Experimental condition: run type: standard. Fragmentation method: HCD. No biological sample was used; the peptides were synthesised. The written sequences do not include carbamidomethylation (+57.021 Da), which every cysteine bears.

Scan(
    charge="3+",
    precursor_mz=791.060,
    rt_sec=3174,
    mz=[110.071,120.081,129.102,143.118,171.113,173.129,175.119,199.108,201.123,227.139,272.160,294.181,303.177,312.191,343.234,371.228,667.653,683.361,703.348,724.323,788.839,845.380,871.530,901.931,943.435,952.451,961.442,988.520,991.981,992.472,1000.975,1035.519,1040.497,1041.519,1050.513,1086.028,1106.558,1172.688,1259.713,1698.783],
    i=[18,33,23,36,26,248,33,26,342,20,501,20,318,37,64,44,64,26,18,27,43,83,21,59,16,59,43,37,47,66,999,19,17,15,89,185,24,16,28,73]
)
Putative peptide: SLAVPTIIEELEDEEERDQR (99%)
Modified residues: none; Molecular formula: C99H163N27O40; Backbone bonds with an ion: 12 of 19; Neutral mass: 2370.158 Da
Explained peaks: 1000.975 -> y16++; 272.160 -> b3+; 201.123 -> b2+; 303.177 -> y2+; 173.129 -> a2+; 1086.028 -> y18++; 1050.513 -> y17++; 845.380 -> y13++; 992.472 -> y16-NH3++; 343.234 -> a4+; 952.451 -> y15++; 901.931 -> y14++; 991.981 -> y16-H2O++; 371.228 -> b4+; 961.442 -> y7+; 788.839 -> y12++; 312.191 -> internal-PTI; 143.118 -> internal-AV-CO; 175.119 -> y1+; 724.323 -> y11++; 171.113 -> internal-AV; 199.108 -> internal-PT; 683.361 -> internal-PTIIEE; 294.181 -> internal-PTI-H2O; 703.348 -> y5+